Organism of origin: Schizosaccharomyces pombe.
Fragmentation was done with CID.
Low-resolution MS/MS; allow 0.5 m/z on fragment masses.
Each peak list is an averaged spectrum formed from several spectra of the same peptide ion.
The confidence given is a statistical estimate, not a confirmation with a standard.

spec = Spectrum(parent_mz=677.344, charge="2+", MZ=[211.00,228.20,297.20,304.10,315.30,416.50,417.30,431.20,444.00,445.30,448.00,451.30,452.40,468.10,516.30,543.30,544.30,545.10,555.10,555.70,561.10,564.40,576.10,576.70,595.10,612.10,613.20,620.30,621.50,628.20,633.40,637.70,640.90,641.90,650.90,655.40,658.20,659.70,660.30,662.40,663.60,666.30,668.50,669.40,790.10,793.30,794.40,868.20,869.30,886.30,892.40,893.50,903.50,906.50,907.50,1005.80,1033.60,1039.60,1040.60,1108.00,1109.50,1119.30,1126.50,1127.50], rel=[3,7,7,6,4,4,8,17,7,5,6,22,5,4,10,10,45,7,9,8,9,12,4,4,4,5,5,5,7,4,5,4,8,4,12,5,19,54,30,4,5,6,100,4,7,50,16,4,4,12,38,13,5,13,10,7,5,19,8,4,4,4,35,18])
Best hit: LNSFVNDIFER, 0.98
Elemental formula: C61H92N16O19
Calculated mass: 1352.6725 Da
Matched intensity: 61%
Cleavages seen: 7 of 10
Source protein: Histone H2B-alpha (htb1, P04913)
Protein positions: 62-72
Species: Schizosaccharomyces pombe
Marked peaks:
m/z 304.10: y2
m/z 451.30: y3
m/z 564.40: y4
m/z 793.30: y6
m/z 892.40: y7
m/z 1039.60: y8
m/z 1126.50: y9
m/z 228.20: b2
m/z 315.30: b3
m/z 561.10: b5
m/z 903.50: b8
m/z 1109.50: y9-NH3
m/z 211.00: b2-NH3
m/z 297.20: b3-H2O
m/z 445.30: b4-NH3
m/z 543.30: b5-H2O
m/z 544.30: b5-NH3
m/z 658.20: b6-NH3
m/z 886.30: b8-NH3
m/z 1033.60: b9-NH3
m/z 668.50: precursor-H2O²⁺
m/z 452.40: y3 13C
m/z 794.40: y6 13C
m/z 893.50: y7 13C
m/z 1040.60: y8 13C
m/z 1127.50: y9 13C